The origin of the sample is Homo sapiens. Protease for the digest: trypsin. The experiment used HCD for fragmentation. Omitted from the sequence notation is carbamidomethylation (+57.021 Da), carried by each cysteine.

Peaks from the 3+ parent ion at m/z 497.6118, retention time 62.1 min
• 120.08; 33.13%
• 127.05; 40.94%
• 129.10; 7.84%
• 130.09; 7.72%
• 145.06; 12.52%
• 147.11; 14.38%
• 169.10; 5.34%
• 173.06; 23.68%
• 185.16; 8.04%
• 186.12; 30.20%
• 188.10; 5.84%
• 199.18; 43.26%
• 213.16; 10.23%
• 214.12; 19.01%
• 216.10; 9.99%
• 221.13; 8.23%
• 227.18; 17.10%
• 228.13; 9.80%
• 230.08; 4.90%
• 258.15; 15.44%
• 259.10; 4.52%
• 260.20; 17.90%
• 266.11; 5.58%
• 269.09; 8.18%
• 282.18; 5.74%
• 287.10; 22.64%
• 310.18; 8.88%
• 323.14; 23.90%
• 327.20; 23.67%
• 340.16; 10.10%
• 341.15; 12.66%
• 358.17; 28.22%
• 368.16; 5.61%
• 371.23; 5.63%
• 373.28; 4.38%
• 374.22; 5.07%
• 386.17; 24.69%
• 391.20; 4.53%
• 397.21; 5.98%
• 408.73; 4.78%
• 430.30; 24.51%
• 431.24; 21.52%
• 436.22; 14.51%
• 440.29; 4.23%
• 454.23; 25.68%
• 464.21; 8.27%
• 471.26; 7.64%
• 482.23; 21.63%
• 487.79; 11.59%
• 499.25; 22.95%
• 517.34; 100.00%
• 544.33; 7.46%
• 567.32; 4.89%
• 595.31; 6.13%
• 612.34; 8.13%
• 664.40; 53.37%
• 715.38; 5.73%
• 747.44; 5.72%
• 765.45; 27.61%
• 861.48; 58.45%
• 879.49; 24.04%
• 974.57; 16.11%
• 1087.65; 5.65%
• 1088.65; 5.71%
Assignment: GDNVLINTFSGLLK 99%
Modifications: none
Formula: C67H111N17O21
Theoretical neutral mass: 1489.8140 Da
Error: -0.3 ppm
Cleavages seen: 12 of 13
Source protein: Mitogen-activated protein kinase kinase kinase 6 (MAP3K6, O95382)
Location: 774-787
Neutral mass: 1489.814 Da
Stretches of unproven order: G1-D2
Fragment annotation: 120.08 Imm-F; 129.10 y1-H2O; 130.09 y1-NH3; 145.06 a2; 147.11 y1; 173.06 b2; 185.16 int(VL-CO); 186.12 int(NV-CO); 188.10 int(NT-CO); 199.18 int(LI-CO); 213.16 int(VL); 214.12 int(NV); 216.10 int(NT); 227.18 int(LI); 228.13 int(IN); 230.08 int(DN); 258.15 int(SGL); 259.10 a3; 260.20 y2; 269.09 b3-H2O; 287.10 b3; 327.20 int(NVL); 358.17 a4; 368.16 b4-H2O; 371.23 int(SGLL); 373.28 y3; 374.22 y7-H2O 2+; 386.17 b4; 430.30 y4; 431.24 y8-H2O 2+; 440.29 int(NVLI); 471.26 a5; 482.23 b5-NH3; 487.79 y9-H2O 2+; 499.25 b5; 517.34 y5; 544.33 y10-H2O 2+; 595.31 b6-NH3; 612.34 b6; 664.40 y6; 747.44 y7-H2O; 765.45 y7; 861.48 y8-H2O; 879.49 y8; 974.57 y9-H2O; 1087.65 y10-H2O; 1088.65 y10-H2O iso1